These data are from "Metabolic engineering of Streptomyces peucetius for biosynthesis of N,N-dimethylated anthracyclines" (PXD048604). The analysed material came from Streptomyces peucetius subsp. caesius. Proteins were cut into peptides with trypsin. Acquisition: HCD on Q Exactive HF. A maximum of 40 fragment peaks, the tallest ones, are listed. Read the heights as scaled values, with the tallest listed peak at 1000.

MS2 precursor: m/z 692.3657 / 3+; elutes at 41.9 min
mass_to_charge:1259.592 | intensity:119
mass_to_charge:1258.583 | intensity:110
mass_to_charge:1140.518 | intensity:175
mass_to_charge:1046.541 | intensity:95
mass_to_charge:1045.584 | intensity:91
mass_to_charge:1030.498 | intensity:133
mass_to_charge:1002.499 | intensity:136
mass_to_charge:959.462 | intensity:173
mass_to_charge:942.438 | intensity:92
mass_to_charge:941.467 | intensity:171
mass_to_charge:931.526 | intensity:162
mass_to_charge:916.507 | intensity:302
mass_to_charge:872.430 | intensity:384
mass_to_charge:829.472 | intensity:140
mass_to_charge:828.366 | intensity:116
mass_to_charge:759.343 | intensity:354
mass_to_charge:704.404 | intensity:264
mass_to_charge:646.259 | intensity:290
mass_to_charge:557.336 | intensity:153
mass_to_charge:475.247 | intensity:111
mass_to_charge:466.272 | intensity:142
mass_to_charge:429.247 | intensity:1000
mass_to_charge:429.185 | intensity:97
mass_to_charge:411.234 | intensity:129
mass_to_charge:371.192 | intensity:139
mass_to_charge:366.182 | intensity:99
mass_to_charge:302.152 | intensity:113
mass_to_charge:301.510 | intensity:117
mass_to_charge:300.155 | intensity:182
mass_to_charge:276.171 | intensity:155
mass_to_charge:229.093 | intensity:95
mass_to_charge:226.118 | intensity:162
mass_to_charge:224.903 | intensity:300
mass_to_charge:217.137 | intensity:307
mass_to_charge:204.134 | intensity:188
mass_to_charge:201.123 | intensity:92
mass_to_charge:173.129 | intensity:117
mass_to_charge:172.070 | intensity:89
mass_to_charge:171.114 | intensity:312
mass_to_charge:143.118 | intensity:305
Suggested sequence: GMERGDLLSANGGIFKPQGK
Confidence in the match: firm, 99%
Close rivals: none
PTMs: none | Elemental formula: C89H147N27O28S | Error: +5.9 ppm | Share of listed intensity explained: 68% | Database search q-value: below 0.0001 | Source protein: Malate dehydrogenase (mdh, A0ABY6IAB7) | Protein's organism: Streptomyces peucetius
Assigned peaks: 143.12 int. GI-CO, 171.11 int. GI, 172.07 int. NG, 173.13 int. LS-CO, 201.12 int. LS, 204.13 y2, 226.12 int. PQ, 229.09 b4-NH3(2+), 276.17 int. FK, 411.23 y4-H2O, 429.25 y4, 466.27 y9(2+), 557.34 y5, 646.26 b6, 704.40 y6, 759.34 b7, 872.43 b8, 931.53 y9, 942.44 b9-NH3, 959.46 b9, 1002.50 a10, 1030.50 b10, 1045.58 y10, 1258.58 b13, 1259.59 b13 M+1